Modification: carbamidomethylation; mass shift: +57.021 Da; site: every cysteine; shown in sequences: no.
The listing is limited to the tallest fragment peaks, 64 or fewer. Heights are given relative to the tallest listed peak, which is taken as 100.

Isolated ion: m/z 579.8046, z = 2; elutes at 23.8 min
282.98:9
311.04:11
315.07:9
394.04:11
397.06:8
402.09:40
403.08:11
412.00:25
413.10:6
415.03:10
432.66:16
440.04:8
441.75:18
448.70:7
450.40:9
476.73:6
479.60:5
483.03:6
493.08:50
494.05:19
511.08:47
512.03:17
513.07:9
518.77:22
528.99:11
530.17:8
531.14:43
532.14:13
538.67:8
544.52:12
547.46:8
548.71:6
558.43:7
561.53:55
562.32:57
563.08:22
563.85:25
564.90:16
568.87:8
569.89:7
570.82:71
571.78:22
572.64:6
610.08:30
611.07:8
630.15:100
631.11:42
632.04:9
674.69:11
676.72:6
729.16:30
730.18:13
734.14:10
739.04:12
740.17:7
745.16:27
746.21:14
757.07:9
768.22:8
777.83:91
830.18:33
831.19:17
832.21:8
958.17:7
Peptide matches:
1. EAGATVVESPAK (prob. 99%)
Formula: C49H83N13O19; Monoisotopic mass: 1157.5928 Da; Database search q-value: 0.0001; Order not fixed by the main ion series: E1-A2, G3-A4, P10-K12
Assignments: 315.07 is y3, 402.09 is y4, 531.14 is y5, 630.15 is y6, 729.16 is y7, 830.18 is y8, 479.60 is y10 2+, 528.99 is b6, 757.07 is b8, 311.04 is b4-H2O, 412.00 is b5-H2O, 511.08 is b6-H2O, 610.08 is b7-H2O, 570.82 is parent-H2O 2+, 403.08 is y4 M+1, 413.10 is b5-H2O M+1, 512.03 is b6-H2O M+1, 532.14 is y5 M+1, 611.07 is b7-H2O M+1, 631.11 is y6 M+1, 730.18 is y7 M+1, 831.19 is y8 M+1

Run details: Untargeted LC-MS runs of samples labelled Opuntia (prickly pear cactus), in two groups coded E and EndoR that were acquired on different occasions. Proteolysis was carried out with trypsin. Fragmentation method: CID. Fragment m/z values are accurate only to about 0.5.